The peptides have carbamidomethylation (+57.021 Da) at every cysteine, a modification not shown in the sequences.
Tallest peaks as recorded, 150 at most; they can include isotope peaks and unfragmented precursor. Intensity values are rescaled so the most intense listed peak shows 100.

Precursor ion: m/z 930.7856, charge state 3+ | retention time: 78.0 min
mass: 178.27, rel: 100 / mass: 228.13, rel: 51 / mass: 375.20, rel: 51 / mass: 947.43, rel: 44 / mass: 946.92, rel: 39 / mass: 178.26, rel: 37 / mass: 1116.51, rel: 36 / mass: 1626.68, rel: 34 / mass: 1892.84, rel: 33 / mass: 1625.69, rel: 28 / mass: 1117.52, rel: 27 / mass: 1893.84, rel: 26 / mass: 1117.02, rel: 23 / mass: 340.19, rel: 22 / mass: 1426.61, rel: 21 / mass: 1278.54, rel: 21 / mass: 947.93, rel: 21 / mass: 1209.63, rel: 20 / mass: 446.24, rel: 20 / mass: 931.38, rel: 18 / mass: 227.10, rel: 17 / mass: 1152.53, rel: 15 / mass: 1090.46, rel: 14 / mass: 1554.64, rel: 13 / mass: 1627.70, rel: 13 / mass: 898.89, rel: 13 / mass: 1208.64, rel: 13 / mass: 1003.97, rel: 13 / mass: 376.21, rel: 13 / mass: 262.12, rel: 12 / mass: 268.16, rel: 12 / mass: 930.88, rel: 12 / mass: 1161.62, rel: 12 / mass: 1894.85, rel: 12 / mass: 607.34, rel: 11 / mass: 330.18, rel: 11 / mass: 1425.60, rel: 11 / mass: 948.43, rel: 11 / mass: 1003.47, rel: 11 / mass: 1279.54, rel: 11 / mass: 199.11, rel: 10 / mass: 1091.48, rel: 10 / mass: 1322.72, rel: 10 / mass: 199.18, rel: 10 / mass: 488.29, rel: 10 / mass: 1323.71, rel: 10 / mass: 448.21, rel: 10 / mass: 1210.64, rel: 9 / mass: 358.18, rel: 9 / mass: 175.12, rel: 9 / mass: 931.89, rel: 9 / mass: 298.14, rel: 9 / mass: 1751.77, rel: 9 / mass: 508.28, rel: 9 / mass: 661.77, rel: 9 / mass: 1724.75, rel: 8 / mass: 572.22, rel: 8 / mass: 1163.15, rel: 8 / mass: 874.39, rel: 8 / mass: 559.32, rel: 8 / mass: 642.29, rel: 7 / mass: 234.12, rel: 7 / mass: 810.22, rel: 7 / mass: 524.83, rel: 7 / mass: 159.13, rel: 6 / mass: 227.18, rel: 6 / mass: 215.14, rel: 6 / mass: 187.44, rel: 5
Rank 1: LNFLAPELPAVAEFSTSETMGHSADR, probability 0.99
Formula: C122H188N32O41S
Monoisotopic mass: 2789.3330 Da
Intensity explained: 65%
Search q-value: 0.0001
Measured neutral mass: 2789.335 Da
Stretches of unproven order: L1-N2, P6-E7, P9-A10, S15-T16, S17-E18, T19-M20, G21-H22, S23-D25
Ions assigned: y(1)+ (175.12) | internal PE-CO (199.11) | internal PE (227.10) | b(2)+ (228.13) | internal NF-CO (234.12) | internal NF (262.12) | internal PAV (268.16) | internal APE (298.14) | internal PEL (340.19) | b(3)-NH3+ (358.18) | b(3)+ (375.20) | b(3)+ iso1 (376.21) | internal NFLA (446.24) | y(4)+ (448.21) | b(4)+ (488.29) | internal PELPA (508.28) | b(5)+ (559.32) | internal PELPAV (607.34) | y(6)+ (642.29) | y(8)+ (874.39) | y(18)++ (946.92) | y(18)++ iso1 (947.43) | y(18)++ iso2 (947.93) | y(18)++ iso3 (948.43) | y(19)++ (1003.47) | y(19)++ iso1 (1003.97) | y(10)+ (1090.46) | y(21)++ (1116.51) | y(21)++ iso1 (1117.02) | y(21)++ iso2 (1117.52) | y(12)+ (1278.54) | y(12)+ iso1 (1279.54) | y(13)+ (1425.60) | y(14)+ (1554.64) | y(15)+ (1625.69) | y(15)+ iso1 (1626.68) | y(15)+ iso2 (1627.70) | y(16)+ (1724.75) | y(18)+ (1892.84) | y(18)+ iso1 (1893.84) | y(18)+ iso2 (1894.85)

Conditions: Recorded for this sample: organism: Papio (baboon). The peptides come from proteins digested with trypsin. The spectra come from Orbitrap Fusion Lumos, and fragmentation was by HCD.